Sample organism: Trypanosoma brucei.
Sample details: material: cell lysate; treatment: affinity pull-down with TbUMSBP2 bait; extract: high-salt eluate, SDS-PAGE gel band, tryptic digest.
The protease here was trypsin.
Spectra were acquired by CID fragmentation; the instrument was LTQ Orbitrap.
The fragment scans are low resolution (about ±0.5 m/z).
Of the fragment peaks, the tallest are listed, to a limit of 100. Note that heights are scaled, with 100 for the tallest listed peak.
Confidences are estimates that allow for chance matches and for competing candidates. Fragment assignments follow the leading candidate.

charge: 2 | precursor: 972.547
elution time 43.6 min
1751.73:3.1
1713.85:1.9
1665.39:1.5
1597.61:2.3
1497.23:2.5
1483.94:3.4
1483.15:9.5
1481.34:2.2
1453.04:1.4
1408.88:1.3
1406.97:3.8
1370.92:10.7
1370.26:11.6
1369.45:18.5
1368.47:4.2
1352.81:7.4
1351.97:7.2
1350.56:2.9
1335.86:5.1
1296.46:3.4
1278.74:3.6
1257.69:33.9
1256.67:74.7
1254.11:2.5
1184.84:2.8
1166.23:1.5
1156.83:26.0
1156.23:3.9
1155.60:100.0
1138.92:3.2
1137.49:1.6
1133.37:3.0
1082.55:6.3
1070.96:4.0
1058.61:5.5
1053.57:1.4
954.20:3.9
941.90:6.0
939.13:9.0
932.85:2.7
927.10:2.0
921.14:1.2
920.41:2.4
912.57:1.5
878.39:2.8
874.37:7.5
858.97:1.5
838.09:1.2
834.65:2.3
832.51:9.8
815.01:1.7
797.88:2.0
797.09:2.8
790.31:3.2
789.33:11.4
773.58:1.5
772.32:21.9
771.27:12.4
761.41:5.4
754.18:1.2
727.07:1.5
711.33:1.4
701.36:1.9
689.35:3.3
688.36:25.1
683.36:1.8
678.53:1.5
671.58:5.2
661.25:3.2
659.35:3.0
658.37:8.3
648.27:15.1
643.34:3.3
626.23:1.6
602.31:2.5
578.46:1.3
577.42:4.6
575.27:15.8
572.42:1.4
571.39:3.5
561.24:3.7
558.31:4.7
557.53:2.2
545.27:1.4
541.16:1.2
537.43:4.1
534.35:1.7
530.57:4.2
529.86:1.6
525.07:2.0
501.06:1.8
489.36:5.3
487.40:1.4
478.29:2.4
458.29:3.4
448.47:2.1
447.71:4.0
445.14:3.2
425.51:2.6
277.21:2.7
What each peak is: 577.42 y5; 648.27 y6 +A; 874.37 y8 +II; 1058.61 y10 +AL; 1155.60 y11 +P; 1256.67 y12 +T; 1369.45 y13 +L; 1483.15 y14 +L; 575.27 b5; 688.36 b6 +L; 789.33 b7 +T; 1352.81 y13-NH3; 832.51 y16-H2O^2; 445.14 b4-NH3; 558.31 b5-NH3; 771.27 b7-H2O; 772.32 b7-NH3; 1278.74 b12-H2O; 578.46 y5+i; 689.35 b6+i; 790.31 b7+i; 1257.69 y12+i; 1370.26 y13+i
Candidates: {"YVAQLLTPALIIAETN[+0.9840]GR": 0.95}
Calculated mass: 1943.0728 Da | Matched intensity: 62% | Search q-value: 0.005 | Protein match: RuvB-like helicase (Tb04.2L9.390, Q581V4) | Position in protein: 407-424 | Protein's organism: Trypanosoma brucei | Measured neutral mass: 1943.079 Da | Stretches of unproven order: Y1-Q4, A9-L10, E14-R18